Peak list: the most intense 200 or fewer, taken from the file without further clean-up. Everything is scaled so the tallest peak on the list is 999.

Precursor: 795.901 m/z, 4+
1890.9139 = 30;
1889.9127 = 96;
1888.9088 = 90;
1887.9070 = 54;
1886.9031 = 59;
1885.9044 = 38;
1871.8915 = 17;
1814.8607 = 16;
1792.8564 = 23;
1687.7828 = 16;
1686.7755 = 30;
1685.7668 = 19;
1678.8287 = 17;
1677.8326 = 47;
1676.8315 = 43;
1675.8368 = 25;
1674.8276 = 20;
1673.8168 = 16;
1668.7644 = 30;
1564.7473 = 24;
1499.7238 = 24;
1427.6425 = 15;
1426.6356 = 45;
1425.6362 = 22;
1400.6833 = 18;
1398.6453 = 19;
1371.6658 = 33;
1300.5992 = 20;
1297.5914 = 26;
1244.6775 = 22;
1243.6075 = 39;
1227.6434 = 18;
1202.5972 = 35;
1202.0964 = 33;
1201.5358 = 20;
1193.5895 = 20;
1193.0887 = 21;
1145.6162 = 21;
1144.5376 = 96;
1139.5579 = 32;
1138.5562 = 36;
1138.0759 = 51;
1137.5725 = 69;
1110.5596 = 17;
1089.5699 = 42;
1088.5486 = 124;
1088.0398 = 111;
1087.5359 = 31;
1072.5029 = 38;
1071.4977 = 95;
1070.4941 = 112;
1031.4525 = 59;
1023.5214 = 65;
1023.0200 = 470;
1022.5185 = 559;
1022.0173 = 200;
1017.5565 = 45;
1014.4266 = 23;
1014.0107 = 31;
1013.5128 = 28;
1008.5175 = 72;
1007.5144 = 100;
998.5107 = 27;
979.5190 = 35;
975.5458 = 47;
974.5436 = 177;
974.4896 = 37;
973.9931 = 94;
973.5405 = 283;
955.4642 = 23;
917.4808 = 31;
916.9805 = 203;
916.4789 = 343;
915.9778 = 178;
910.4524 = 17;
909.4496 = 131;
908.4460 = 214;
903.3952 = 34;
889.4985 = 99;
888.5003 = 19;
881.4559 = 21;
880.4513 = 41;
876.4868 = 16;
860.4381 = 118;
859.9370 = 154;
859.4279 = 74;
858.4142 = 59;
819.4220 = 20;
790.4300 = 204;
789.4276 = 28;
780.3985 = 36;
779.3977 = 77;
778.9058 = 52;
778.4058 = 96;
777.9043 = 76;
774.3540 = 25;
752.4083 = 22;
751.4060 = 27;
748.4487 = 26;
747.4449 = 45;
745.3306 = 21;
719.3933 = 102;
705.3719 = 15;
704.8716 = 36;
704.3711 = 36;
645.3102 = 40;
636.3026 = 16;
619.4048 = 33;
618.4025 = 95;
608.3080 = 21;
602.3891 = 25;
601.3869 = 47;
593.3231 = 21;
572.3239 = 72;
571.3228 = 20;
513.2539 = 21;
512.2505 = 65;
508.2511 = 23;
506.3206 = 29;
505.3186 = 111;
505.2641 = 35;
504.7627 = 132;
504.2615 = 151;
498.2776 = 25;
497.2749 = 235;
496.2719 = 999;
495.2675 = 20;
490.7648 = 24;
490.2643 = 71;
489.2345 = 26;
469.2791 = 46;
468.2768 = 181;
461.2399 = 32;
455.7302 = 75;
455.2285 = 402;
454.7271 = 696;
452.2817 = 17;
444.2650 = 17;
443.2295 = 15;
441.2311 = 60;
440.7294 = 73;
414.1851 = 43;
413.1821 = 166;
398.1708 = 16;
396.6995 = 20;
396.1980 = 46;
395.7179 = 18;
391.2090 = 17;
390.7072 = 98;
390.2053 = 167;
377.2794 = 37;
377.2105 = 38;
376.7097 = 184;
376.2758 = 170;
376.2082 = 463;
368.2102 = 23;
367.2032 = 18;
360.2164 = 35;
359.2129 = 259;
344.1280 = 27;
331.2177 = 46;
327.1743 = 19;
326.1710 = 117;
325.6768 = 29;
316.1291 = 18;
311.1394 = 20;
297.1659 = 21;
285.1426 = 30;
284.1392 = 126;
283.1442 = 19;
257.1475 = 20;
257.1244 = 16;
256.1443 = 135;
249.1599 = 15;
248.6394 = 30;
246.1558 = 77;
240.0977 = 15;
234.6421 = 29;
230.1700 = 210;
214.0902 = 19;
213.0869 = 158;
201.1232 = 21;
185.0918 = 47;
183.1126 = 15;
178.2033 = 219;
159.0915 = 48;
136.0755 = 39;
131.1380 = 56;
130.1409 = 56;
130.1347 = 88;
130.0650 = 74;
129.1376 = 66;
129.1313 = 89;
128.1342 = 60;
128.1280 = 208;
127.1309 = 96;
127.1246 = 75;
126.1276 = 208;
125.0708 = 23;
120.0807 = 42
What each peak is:
* 376.2758 = y1
* 505.3186 = y2
* 618.4025 = y3
* 747.4449 = y4
* 876.4868 = y5
* 973.5405 = y6
* 1244.6775 = y8
* 704.3711 = y9^2
* 777.9043 = y10^2
* 859.4279 = y11^2
* 915.9778 = y12^2
* 1022.0173 = y14^2
* 1087.5359 = y15^2
* 359.2129 = b1
* 496.2719 = b2
* 248.6394 = b2^2
* 593.3231 = b3
* 297.1659 = b3^2
* 779.3977 = b4
* 390.2053 = b4^2
* 908.4460 = b5
* 454.7271 = b5^2
* 1007.5144 = b6
* 504.2615 = b6^2
* 1138.5562 = b7
* 1227.6434 = y8-NH3
* 1013.5128 = y14-NH3^2
* 1193.0887 = y17-NH3^2
* 1144.5376 = b16-NH3^2
* 331.2177 = a1
* 468.2768 = a2
* 751.4060 = a4
* 880.4513 = a5
* 979.5190 = a6
* 1110.5596 = a7
* 185.0918 = internal PD-CO
* 213.0869 = internal PD
* 256.1443 = internal PW-CO
* 283.1442 = internal YF-CO
* 284.1392 = internal PW
* 311.1394 = internal YF
* 316.1291 = internal WE
* 326.1710 = internal PDL
* 344.1280 = internal MPD
* 413.1821 = internal PWE
* 489.2345 = internal PDLY
* 512.2505 = internal PWEV
* 636.3026 = internal PDLYF
* 120.0807 = imm(F)
* 136.0755 = imm(Y)
* 159.0915 = imm(W)
* 230.1700 = whole tag
* 126.1276 = tag reporter
* 127.1246 = tag reporter
* 127.1309 = tag reporter
* 128.1280 = tag reporter
* 128.1342 = tag reporter
* 129.1313 = tag reporter
* 129.1376 = tag reporter
* 130.1347 = tag reporter
* 130.1409 = tag reporter
* 131.1380 = tag reporter
* 214.0902 = internal PD M+1
* 257.1475 = internal PW-CO M+1
* 285.1426 = internal PW M+1
* 327.1743 = internal PDL M+1
* 360.2164 = b1 M+1
* 377.2794 = y1 M+1
* 390.7072 = b4^2 M+1
* 391.2090 = b4^2 M+2
* 414.1851 = internal PWE M+1
* 455.2285 = b5^2 M+1
* 455.7302 = b5^2 M+2
* 469.2791 = a2 M+1
* 497.2749 = b2 M+1
* 498.2776 = b2 M+2
* 504.7627 = b6^2 M+1
* 505.2641 = b6^2 M+2
* 506.3206 = y2 M+1
* 513.2539 = internal PWEV M+1
* 619.4048 = y3 M+1
* 704.8716 = y9^2 M+1
* 705.3719 = y9^2 M+2
* 748.4487 = y4 M+1
* 752.4083 = a4 M+1
* 778.4058 = y10^2 M+1
* 778.9058 = y10^2 M+2
* 780.3985 = b4 M+1
* 881.4559 = a5 M+1
* 909.4496 = b5 M+1
* 910.4524 = b5 M+2
* 916.4789 = y12^2 M+1
* 916.9805 = y12^2 M+2
* 917.4808 = y12^2 M+3
* 974.5436 = y6 M+1
* 975.5458 = y6 M+2
* 1008.5175 = b6 M+1
* 1014.0107 = y14-NH3^2 M+1
* 1139.5579 = b7 M+1
* 1193.5895 = y17-NH3^2 M+1
Peptide: (+229.16)-EHPWEVMPDLYFYRDPEEIEK(+229.16)
Posterior probability: 99%
PTMs: a TMT 6/10/11-plex tag on the N-terminus and a TMT 6/10/11-plex tag on K21
Matched intensity: 62%
Cleavages seen: 18 of 20
Species: Mus musculus

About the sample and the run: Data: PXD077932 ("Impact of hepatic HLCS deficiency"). Source species: Mus musculus. Sample details: run type: fraction series; material: liver; genotype: Hlcs floxed; time: 24 h fasted; tmt mix: eGFP-injected control and iCre-injected Hlcs liver knockout; fraction: 13. The sample was digested using trypsin. Spectra from Orbitrap Fusion Lumos, fragmentation method HCD.